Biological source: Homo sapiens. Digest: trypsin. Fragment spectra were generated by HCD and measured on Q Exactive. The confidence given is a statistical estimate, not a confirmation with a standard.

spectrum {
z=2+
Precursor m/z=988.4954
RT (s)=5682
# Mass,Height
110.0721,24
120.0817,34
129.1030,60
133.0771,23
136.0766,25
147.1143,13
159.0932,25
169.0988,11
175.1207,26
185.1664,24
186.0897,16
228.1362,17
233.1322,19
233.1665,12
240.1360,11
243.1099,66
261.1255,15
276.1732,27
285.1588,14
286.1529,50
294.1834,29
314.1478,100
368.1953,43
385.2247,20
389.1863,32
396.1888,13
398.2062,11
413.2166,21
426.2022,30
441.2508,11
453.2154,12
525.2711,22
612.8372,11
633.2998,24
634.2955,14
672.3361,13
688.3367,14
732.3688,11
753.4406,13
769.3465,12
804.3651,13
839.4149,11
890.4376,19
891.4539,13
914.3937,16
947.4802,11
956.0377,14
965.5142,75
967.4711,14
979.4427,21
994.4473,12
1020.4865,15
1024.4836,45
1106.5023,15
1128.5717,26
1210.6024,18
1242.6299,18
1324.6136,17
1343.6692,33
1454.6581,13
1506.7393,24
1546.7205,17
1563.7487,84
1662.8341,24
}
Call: GANAVGYTNYPDNVVFKF
Est. probability: 90%
Other possibilities: none
Modified residues: none; Mass error: +14.5 ppm; Explained intensity: 58%; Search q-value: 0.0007
Ions assigned: 294.1834 -> y(2) | 441.2508 -> y(3) | 753.4406 -> y(6) | 965.5142 -> y(8) | 1128.5717 -> y(9) | 1242.6299 -> y(10) | 1343.6692 -> y(11) | 672.3361 -> y(11) 2+ | 1506.7393 -> y(12) | 1563.7487 -> y(13) | 1662.8341 -> y(14) | 243.1099 -> b(3) | 314.1478 -> b(4) | 413.2166 -> b(5) | 633.2998 -> b(7) | 276.1732 -> y(2)-H2O | 1546.7205 -> y(13)-NH3 | 396.1888 -> b(5)-NH3 | 453.2154 -> b(6)-NH3 | 994.4473 -> b(10)-NH3 | 286.1529 -> a(4) | 385.2247 -> a(5) | 186.0897 -> internal-AN | 228.1362 -> internal-AVG | 261.1255 -> internal-YP | 285.1588 -> internal-NAV | 426.2022 -> internal-PDNV | 525.2711 -> internal-PDNVV | 120.0817 -> F immonium | 136.0766 -> Y immonium